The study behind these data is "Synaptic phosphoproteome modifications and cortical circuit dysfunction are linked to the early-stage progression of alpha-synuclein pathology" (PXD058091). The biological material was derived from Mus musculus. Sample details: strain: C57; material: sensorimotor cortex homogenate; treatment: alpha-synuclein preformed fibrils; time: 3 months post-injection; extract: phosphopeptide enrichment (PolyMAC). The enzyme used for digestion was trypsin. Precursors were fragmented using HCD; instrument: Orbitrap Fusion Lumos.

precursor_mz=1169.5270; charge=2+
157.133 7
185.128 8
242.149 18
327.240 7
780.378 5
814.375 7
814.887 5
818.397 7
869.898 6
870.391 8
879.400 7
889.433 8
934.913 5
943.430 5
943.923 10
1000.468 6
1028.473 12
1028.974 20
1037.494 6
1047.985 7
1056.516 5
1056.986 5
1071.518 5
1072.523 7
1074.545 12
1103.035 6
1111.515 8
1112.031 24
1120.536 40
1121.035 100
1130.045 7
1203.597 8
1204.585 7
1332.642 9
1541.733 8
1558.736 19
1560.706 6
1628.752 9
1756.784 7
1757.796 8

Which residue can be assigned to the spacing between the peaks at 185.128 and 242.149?
The two peaks differ by 57.021; this matches glycine (G), residue mass 57.021.

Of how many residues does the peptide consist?
Residues: 20.

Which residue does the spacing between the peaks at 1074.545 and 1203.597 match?
Gap: 129.052 | Match: glutamate (E) | Residue mass: 129.043

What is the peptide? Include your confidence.
ALGLEES[Phospho]PEEEGKAREQEEK (prob. 0.99)

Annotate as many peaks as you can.
1121.04 = prec-H3PO4²⁺ M+1, 1120.54 = prec-H3PO4²⁺, 1028.97 = y18-H3PO4²⁺ M+1, 1558.74 = y13, 242.15 = b3, 1074.55 = y9, 1028.47 = y18-H3PO4²⁺, 943.92 = y16-H3PO4²⁺ M+1, 1332.64 = y11, 1757.80 = y15-H3PO4 M+1, 889.43 = y7, 185.13 = b2, 1203.60 = y10, 818.40 = y6, 1756.78 = y15-H3PO4, 157.13 = a2, 814.38 = y14-H3PO4²⁺, 1037.49 = b10-H3PO4, 943.43 = y16-H3PO4²⁺

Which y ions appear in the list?
y6, y7, y9, y10, y11 and y13.